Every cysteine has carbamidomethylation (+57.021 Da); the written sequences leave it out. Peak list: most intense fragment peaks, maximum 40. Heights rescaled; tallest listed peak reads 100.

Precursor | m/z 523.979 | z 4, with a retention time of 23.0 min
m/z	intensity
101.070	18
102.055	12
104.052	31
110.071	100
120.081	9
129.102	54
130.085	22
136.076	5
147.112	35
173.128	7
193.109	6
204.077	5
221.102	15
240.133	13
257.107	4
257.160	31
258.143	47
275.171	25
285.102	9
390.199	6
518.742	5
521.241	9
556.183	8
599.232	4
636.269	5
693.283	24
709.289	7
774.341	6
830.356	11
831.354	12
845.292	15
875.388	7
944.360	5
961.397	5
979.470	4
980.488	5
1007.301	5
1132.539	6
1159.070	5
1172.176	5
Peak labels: 101.070 imm. Q, 104.052 imm. M, 110.071 imm. H, 120.081 imm. F, 129.102 y1-H2O, 130.085 y1-NH3, 147.112 y1, 257.107 a2, 257.160 y2-H2O, 258.143 y2-NH3, 275.171 y2, 285.102 b2, 390.199 y3, 521.241 y4, 636.269 y5, 693.283 y6, 774.341 b6, 830.356 y7, 831.354 y7 M+1, 875.388 b7, 944.360 y8-NH3, 961.397 y8, 1132.539 b10
Possible peptides:
  M(ox)HARDFTVSAMHGDMDQK (prob. 0.99)
Chemical formula: C85H133N27O29S3
Theoretical neutral mass: 2091.8925 Da
Intensity explained: 79%
Cleavages seen: 11 of 17
Source protein: Eukaryotic initiation factor 4A-I (EIF4A1, P60842)
Position in protein: 292-309
Order not fixed by the main ion series: M1-H2, A3-F6, V8-A10

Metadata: Origin (species): Homo sapiens. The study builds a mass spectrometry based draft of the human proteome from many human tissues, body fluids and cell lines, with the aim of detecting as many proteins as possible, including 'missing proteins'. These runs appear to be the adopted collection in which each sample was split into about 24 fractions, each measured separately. The peptides come from proteins digested with trypsin. The data were collected using HCD fragmentation.